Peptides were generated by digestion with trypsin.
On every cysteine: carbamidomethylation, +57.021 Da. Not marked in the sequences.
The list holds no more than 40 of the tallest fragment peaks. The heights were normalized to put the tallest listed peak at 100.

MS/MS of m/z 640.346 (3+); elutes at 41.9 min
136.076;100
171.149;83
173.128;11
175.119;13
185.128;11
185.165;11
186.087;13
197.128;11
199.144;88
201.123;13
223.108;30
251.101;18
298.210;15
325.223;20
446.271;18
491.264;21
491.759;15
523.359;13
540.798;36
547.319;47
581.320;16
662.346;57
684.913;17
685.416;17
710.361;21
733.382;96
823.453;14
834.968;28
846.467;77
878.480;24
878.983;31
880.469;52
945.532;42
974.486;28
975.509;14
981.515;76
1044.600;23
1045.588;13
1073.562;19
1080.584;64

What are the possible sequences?
YSNGEPVKVVIADTTIGR, confident

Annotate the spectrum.
136.076 Y immonium, 175.119 y1, 185.128 internal IA, 197.128 internal PV, 223.108 a2, 251.101 b2, 325.223 internal PVK, 446.271 y4, 523.359 internal PVKVV, 547.319 y5, 662.346 y6, 684.913 y13 2+, 685.416 y13 2+ isotope, 733.382 y7, 834.968 y16 2+, 846.467 y8, 878.480 y17 2+, 878.983 y17 2+ isotope, 945.532 y9, 974.486 b9, 1044.600 y10, 1073.562 b10
Probably mixed in: VVVTGIEMFRK/2 at m/z 639.87, with 199.144 b2, 298.210 b3, 581.320 y4, 710.361 y5, 823.453 y6, 880.469 y7, 981.515 y8, 1080.584 y9